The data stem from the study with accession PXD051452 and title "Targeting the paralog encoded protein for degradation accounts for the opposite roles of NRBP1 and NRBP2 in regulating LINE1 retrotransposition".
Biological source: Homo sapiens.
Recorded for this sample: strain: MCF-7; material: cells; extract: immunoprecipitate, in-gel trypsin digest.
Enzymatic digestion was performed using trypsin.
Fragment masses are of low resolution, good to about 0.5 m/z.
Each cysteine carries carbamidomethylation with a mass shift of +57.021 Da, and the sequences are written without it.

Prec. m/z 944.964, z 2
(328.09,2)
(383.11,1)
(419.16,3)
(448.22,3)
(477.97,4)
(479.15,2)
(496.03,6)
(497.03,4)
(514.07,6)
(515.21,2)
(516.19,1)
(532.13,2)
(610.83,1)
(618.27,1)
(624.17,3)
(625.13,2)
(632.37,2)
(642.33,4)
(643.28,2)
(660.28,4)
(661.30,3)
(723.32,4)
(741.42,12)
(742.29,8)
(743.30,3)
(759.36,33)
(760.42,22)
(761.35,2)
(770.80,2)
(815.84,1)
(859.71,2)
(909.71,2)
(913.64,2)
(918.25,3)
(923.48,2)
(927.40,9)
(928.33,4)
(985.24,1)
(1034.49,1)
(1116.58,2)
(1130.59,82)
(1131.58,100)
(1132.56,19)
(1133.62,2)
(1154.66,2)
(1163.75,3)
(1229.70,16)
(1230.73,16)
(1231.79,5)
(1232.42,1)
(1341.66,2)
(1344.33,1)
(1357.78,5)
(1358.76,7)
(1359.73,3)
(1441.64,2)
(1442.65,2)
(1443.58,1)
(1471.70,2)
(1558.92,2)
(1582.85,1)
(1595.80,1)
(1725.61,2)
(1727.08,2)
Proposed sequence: [Acetyl]-ECSLQVPEDELVSTLK - 85%
Mods: acetylation on the N-terminus
Formula: C80H133N19O31S
Monoisotopic mass: 1887.9136 Da
Bond coverage: 5 of 15
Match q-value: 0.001
Stretches of unproven order: E1-S3, P7-V12, S13-K16
Peak annotations:
1130.59 y10
759.36 b6
1229.70 y11
741.42 b6-H2O
1357.78 y12
642.33 b5-H2O
660.28 b5
419.16 b3
448.22 y4
532.13 b4
1441.64 b12